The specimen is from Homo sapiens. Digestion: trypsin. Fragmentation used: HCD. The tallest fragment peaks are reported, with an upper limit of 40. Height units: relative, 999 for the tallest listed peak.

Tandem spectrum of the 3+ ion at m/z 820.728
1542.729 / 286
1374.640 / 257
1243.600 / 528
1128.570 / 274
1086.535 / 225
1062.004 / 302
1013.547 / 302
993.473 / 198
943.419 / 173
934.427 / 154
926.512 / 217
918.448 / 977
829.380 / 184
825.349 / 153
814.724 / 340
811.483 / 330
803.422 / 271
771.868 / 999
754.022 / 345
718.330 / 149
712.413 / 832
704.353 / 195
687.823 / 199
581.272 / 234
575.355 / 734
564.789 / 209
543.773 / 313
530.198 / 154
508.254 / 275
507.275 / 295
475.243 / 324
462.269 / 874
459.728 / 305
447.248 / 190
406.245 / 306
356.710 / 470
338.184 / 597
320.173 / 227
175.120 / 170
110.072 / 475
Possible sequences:
1) SLHHTQVDPAMDDSDVHISSLR - 0.99
Mods: none; Molecular formula: C102H162N32O37S; Matched intensity: 97%; Bond coverage: 17 of 21; Protein: WD repeat and SOCS box-containing protein 2 (WSB2, Q9NYS7); Order not shown by the fragments: S1-L2, T5-Q6, S19-L21
Fragment ions: y14++ at 771.868, b8 at 918.448, y4 at 462.269, y6 at 712.413, y5 at 575.355, b3 at 338.184, y11 at 1243.600, imm(H) at 110.072, y6++ at 356.710, y20+++ at 754.022, prec-H2O+++ at 814.724, y7 at 811.483, b4 at 475.243, b10++ at 543.773, y7++ at 406.245, b8++ at 459.728, y9 at 1013.547, y19++ at 1062.004, y9++ at 507.275, y14 at 1542.729, b9++ at 508.254, y10 at 1128.570, b7 at 803.422, y12 at 1374.640, b3-H2O at 320.173, b10 at 1086.535, y8 at 926.512, y10++ at 564.789, y12++ at 687.823, y18++ at 993.473, b6 at 704.353, a4 at 447.248, y15++ at 829.380, b17++ at 943.419, y1 at 175.120, internal-PAMDD at 530.198, y17-NH3++ at 934.427, b15++ at 825.349